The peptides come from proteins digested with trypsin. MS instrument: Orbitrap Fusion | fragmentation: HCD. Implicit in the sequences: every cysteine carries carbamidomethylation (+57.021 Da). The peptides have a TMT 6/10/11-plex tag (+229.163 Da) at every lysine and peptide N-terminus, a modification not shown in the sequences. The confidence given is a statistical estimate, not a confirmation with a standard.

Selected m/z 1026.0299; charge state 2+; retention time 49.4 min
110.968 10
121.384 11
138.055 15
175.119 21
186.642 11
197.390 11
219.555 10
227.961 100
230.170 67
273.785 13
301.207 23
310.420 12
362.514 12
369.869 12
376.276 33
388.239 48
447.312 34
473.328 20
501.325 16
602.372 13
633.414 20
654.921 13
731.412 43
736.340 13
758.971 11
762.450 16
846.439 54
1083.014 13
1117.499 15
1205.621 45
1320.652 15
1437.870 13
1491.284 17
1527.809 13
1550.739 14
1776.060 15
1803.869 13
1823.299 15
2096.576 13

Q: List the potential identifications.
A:
1) ASITEN(+0.98)GGAEEESVAK - very strong

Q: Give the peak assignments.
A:
  230.170 cleaved tag
  301.207 b1
  376.276 y1
  388.239 b2
  447.312 y2
  473.328 a3
  501.325 b3
  602.372 b4
  633.414 y4
  731.412 b5
  762.450 y5
  846.439 b6
  1205.621 y10
  1320.652 y11
  1550.739 y13

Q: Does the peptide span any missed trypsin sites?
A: Zero.

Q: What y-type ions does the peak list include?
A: y1, y2, y4, y5, y10, y11 and y13.